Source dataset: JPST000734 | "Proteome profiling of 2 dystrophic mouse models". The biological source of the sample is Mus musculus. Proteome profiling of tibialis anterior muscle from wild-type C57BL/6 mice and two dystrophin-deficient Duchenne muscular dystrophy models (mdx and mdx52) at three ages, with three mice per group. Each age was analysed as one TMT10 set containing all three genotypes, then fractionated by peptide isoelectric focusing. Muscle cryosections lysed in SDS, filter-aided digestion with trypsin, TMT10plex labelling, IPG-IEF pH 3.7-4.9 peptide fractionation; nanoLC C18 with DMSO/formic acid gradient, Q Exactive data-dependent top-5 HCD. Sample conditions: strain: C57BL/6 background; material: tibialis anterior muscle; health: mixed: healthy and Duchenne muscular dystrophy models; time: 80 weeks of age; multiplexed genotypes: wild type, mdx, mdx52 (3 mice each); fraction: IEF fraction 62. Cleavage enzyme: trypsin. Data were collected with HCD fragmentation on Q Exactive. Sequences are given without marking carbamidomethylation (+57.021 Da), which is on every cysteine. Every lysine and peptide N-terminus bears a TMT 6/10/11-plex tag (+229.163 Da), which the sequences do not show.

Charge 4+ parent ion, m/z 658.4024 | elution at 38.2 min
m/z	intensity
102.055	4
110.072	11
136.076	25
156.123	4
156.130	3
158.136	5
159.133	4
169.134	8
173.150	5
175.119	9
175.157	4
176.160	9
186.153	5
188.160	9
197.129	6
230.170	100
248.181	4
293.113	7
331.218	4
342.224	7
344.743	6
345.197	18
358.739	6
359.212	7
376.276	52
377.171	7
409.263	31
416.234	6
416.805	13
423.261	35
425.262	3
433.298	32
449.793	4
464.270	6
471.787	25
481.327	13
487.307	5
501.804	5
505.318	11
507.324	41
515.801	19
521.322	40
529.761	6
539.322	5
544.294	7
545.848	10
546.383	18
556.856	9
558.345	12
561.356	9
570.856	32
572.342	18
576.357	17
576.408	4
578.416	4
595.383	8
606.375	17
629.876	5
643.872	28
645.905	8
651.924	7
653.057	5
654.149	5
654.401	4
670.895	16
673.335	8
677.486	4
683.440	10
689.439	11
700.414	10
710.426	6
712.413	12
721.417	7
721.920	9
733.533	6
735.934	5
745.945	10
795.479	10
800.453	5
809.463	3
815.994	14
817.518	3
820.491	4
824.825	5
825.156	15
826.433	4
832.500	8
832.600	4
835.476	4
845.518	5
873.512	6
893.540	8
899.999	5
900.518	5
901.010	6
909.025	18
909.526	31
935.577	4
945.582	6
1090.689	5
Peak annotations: 102.055 [Imm-E]; 230.170 [whole tag]; 331.218 [a1+]; 358.739 [b2++]; 359.212 [b1+]; 376.276 [y1+]; 416.805 [y3++]; 423.261 [b3++]; 471.787 [b4++]; 481.327 [y4++]; 521.322 [b5++]; 545.848 [y5++]; 570.856 [b6++]; 595.383 [y6++]; 606.375 [b7++]; 645.905 [y7++]; 654.149 [p-NH3++++]; 654.401 [p-NH3++++ M+1]; 670.895 [b8++]; 710.426 [y8++]; 712.413 [b9-H2O++]; 721.417 [b9++]; 721.920 [b9++ M+1]; 733.533 [y2+]; 745.945 [y9++]; 795.479 [y10++]; 817.518 [a3+]; 832.600 [y3+]; 835.476 [b11++]; 845.518 [b3+]; 893.540 [y12++]; 899.999 [b12++]; 1090.689 [y5+]
First choice: EKEPVVAETVEEVKK 99%
Formula: C107[13C]16H208N22[15N]4O35; Explained intensity: 43%; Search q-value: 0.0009; Protein match: Large ribosomal subunit protein mL50 (Mrpl50, Q8VDT9); Organism: Mus musculus